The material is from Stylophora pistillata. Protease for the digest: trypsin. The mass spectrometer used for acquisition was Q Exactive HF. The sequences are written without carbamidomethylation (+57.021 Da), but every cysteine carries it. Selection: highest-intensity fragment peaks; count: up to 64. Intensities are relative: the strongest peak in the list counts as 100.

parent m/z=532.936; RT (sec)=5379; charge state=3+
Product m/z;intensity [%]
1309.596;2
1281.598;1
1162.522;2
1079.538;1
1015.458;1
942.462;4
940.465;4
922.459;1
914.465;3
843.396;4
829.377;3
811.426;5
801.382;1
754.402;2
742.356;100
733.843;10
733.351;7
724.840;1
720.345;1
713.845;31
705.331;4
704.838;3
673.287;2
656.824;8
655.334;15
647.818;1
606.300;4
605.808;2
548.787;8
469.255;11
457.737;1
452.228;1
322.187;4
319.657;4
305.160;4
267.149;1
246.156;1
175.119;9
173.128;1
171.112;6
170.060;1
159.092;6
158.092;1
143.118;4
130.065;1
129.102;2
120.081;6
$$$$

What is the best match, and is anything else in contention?
LGNTN(deam)REGVWFFR - high, 98%

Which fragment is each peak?
120.08 [Imm-F], 143.12 [a_2], 158.09 [y_1-NH3], 159.09 [Imm-W], 171.11 [b_2], 175.12 [y_1], 305.16 [y_2-NH3], 319.66 [y_4-NH3(2+)], 322.19 [y_2], 452.23 [y_3-NH3], 469.26 [y_3], 548.79 [y_8(2+)], 606.30 [y_9(2+)], 647.82 [y_10-H2O(2+)], 655.33 [y_4], 656.82 [y_10(2+)], 704.84 [y_11-H2O(2+)], 705.33 [y_11-NH3(2+)], 713.85 [y_11(2+)], 733.35 [y_12-H2O(2+)], 733.84 [y_12-NH3(2+)], 742.36 [y_12(2+)], 754.40 [y_5], 811.43 [y_6], 843.40 [b_8], 914.47 [a_9], 922.46 [y_7-H2O], 940.47 [y_7], 942.46 [b_9], 1079.54 [y_8-NH3]

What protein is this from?
Sushi domain-containing protein (M1TA67), residues 31 to 43.